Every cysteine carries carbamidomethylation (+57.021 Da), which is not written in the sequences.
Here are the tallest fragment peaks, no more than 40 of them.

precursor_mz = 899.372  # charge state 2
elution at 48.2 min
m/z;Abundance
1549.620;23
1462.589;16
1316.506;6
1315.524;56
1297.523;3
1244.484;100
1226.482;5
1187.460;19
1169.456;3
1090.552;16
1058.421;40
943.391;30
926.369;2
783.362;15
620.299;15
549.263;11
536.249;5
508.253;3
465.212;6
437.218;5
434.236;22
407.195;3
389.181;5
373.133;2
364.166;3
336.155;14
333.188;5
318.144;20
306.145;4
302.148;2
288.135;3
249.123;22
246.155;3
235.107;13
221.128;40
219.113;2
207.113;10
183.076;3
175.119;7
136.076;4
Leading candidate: TFSFAGEDCYADTSAR
Probability: 99%
Other candidates: n/a
Chemical formula: C76H108N20O29S
Theoretical neutral mass: 1796.7312 Da
Explained intensity: 92%
Bond coverage: 14 of 15
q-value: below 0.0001
Protein's organism: Sordaria macrospora
Measured neutral mass: 1796.729 Da
Residues the ladder does not order: T1-F2
Peak assignments:
1244.484  y11+
1315.524  y12+
1058.421  y9+
221.128  a2+
943.391  y8+
1549.620  y14+
434.236  y4+
249.123  b2+
318.144  b3-H2O+
1187.460  y10+
1462.589  y13+
620.299  y6+
783.362  y7+
336.155  b3+
235.107  internal FS
549.263  y5+
207.113  internal FS-CO
175.119  y1+
465.212  b4-H2O+
536.249  b5-H2O+
333.188  y3+
1226.482  y11-H2O+
306.145  internal SFA
136.076  imm(Y)
288.135  internal SFA-H2O
1169.456  y10-H2O+
246.155  y2+
926.369  y8-NH3+
219.113  internal FA
373.133  internal AGED

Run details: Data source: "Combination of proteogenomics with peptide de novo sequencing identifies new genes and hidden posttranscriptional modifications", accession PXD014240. Material from Sordaria macrospora was analysed. The sample: strain: R19027 (wild type); genotype: wild type; genome: PRJNA391581; material: mycelium; time: 7 days; medium: BMM liquid medium; method: trypsin digestion, pH 8. Proteolysis: trypsin.